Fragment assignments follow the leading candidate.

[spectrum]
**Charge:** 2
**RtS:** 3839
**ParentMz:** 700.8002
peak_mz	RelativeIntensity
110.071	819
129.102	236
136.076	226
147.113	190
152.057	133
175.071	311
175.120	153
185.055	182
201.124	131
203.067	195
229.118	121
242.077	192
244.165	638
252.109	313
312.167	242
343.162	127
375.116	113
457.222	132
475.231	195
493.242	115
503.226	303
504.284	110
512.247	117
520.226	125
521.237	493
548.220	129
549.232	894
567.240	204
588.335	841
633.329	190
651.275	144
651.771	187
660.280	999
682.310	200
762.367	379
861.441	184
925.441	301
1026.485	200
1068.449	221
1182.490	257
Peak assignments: 129.102 -> y1-H2O, 136.076 -> Imm-Y, 147.113 -> y1, 175.071 -> a2, 185.055 -> b2-H2O, 203.067 -> b2, 242.077 -> b3-H2O, 244.165 -> y2, 375.116 -> b4, 504.284 -> y4, 633.329 -> y5, 762.367 -> y6, 861.441 -> y7-CH4SO, 925.441 -> y7, 1026.485 -> y8
Likeliest peptide: DSGDTYEEM(ox)IPK
Certainty: high, 99%
Calculated monoisotopic mass: 1399.5813 Da | Explained intensity: 32% | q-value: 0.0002 | Precursor neutral mass: 1399.586 Da | Stretches of unproven order: D1-S2, G3-D4, M9-I10

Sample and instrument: This sample is of Vibrio cholerae O1 biovar El Tor str. N16961 origin. Sample details: material: cell lysate immunoprecipitate; genotype: wild type with SPA-tagged vcdP over-expression plasmid; treatment: anti-FLAG pull-down; medium: LB; time: mid-log phase. Protease: trypsin. Which instrument and fragmentation? Q Exactive Plus and HCD.